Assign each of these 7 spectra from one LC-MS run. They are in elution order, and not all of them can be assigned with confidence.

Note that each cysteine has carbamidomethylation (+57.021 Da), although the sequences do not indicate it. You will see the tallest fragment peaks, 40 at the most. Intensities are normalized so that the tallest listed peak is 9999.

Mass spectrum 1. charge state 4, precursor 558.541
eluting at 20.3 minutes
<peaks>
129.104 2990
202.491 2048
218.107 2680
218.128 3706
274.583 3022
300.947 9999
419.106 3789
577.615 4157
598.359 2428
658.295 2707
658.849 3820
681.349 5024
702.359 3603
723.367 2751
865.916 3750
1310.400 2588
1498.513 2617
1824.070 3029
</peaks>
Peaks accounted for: -
Likeliest peptide: unassigned

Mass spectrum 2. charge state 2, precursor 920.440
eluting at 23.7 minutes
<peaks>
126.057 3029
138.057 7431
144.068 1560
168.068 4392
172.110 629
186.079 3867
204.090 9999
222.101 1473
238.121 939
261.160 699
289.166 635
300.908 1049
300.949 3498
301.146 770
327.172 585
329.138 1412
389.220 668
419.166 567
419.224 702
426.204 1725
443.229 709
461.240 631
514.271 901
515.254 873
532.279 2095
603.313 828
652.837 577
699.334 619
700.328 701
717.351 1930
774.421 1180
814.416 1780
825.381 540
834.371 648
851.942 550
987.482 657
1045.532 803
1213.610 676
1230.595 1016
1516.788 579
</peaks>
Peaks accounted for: -
Likeliest peptide: unidentified

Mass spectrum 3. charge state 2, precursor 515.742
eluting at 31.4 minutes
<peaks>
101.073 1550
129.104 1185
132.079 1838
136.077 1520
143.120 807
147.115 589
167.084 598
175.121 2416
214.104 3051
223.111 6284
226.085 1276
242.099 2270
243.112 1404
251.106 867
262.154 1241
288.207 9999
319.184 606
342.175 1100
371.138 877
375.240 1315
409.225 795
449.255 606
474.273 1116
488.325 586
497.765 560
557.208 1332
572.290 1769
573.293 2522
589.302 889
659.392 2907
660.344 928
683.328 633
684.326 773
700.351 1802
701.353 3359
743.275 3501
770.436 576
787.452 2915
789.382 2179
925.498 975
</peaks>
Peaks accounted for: -
Likeliest peptide: unknown

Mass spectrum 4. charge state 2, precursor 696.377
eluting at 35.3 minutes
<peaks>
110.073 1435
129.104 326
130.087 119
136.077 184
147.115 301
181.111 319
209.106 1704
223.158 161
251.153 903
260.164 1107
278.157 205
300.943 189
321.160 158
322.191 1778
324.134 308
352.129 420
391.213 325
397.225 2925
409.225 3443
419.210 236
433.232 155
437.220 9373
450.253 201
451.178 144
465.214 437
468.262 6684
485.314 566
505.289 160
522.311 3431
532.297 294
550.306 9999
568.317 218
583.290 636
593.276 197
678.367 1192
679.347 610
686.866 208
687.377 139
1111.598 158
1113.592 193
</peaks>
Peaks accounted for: -
Likeliest peptide: no peptide assigned

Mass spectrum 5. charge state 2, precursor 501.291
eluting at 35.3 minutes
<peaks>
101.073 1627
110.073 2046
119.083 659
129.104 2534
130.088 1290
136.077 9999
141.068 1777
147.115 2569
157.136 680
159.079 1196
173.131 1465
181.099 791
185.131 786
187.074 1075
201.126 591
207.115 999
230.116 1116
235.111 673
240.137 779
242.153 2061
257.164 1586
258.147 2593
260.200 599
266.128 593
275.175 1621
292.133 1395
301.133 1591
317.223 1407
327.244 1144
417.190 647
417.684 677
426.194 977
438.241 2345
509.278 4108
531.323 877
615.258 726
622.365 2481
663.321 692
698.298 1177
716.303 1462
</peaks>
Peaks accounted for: {"101.073": "a1", "130.088": "y1-NH3", "147.115": "y1", "230.116": "b2", "260.200": "y2", "531.323": "y5"}
Likeliest peptide: QTQLPSSLK
Estimated confidence: low

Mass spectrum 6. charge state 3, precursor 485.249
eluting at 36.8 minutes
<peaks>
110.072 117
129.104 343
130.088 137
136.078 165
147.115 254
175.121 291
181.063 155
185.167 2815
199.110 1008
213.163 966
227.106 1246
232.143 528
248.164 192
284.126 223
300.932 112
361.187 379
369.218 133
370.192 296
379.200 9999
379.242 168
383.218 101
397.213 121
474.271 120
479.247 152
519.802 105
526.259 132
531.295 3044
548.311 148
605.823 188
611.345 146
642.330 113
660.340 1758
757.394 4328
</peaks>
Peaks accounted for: -
Likeliest peptide: no confident match

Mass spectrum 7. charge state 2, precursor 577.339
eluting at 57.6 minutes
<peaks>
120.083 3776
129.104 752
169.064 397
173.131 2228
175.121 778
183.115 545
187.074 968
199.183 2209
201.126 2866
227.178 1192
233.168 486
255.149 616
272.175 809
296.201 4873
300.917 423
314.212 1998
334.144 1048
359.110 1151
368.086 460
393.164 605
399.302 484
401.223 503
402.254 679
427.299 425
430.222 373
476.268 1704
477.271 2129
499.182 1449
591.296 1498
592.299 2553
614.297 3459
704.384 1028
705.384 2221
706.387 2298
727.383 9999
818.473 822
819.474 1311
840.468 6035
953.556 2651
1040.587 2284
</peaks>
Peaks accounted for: {"173.131": "a2", "175.121": "y1", "183.115": "b2-H2O", "201.126": "b2", "255.149": "y2-NH3", "272.175": "y2", "296.201": "b3-H2O", "314.212": "b3", "840.468": "y7", "953.556": "y8", "1040.587": "y9"}
Likeliest peptide: LSLPDKLDPR
Estimated confidence: medium
Probable co-eluting peptide: EGFLLDGFPR, 2+, precursor 575.80. Ions: b2 187.074, b3 334.144, y4 476.268, y5 591.296, y6 704.384

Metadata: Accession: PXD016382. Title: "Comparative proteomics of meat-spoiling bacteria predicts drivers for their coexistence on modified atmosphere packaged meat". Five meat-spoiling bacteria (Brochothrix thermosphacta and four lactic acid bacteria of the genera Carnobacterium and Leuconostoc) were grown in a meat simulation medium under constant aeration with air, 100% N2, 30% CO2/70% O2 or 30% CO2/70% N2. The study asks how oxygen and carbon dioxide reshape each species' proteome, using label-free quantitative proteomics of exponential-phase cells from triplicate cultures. The sample: material: bacterial cells; medium: meat simulation medium; time: exponential growth phase. Proteins were digested with trypsin. Instrument: Q Exactive HF-X (fragmentation by HCD).